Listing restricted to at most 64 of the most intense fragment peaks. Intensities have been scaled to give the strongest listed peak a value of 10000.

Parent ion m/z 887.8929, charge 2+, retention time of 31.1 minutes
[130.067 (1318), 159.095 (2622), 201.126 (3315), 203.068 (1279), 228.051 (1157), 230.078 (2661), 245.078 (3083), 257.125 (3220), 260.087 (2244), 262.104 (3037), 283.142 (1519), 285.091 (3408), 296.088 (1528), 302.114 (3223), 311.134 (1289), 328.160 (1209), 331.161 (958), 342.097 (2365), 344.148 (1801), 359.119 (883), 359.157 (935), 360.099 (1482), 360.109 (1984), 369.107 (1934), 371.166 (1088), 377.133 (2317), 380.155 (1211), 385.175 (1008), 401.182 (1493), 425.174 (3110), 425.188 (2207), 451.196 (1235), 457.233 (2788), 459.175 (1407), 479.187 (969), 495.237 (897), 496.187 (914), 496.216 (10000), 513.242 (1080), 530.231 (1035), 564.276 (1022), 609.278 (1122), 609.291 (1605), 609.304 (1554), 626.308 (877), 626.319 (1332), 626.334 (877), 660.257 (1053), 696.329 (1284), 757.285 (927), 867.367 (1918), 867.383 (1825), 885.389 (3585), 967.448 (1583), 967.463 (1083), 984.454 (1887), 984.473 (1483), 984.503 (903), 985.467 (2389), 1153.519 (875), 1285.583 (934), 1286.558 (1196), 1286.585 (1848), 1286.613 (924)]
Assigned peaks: 245.078 y(2)-NH3 | 257.125 b(3) | 260.087 int. SGD | 262.104 y(2) | 311.134 b(4)-NH3 | 328.160 b(4) | 344.148 int. DID | 359.119 y(3)-H2O | 359.157 int. SGDV | 360.099 y(3)-NH3 | 377.133 y(3) | 401.182 int. DVW | 425.174 b(5)-NH3 | 495.237 b(6)-H2O | 496.216 b(6)-NH3 | 513.242 b(6) | 609.304 b(7)-NH3 | 626.319 b(7) | 696.329 b(8)-NH3 | 867.383 b(10)-H2O | 967.448 b(11)-NH3 | 984.473 b(11) | 1153.519 b(12)-NH3 | 1285.583 b(13)
Peptide call: QGAANALSGDVWDIDNE (confidence 0.99)
Calculated monoisotopic mass: 1773.7806 Da; Precursor error: -5.3 ppm; Share of listed intensity explained: 42%; Bonds covered: 8 of 16; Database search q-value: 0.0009; Protein match: Transferrin receptor protein 1 (TFRC, P02786); Residues: 743-759; Protein's organism: Homo sapiens; Neutral mass: 1773.771 Da

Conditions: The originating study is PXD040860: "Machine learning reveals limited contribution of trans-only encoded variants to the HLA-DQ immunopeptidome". The material is from Homo sapiens. The sample: run type: fraction series; strain: IHW09084; material: HLA-homozygous B lymphoblastoid cells; medium: RPMI with 15% fetal bovine serum and sodium pyruvate; extract: HLA-DQ-bound peptides (SPVL3 antibody affinity eluate); fraction: RP-HPLC fraction 23. Keep in mind that nobody digested this sample with a protease before measuring it. Mass spectrometer used: TripleTOF 5600.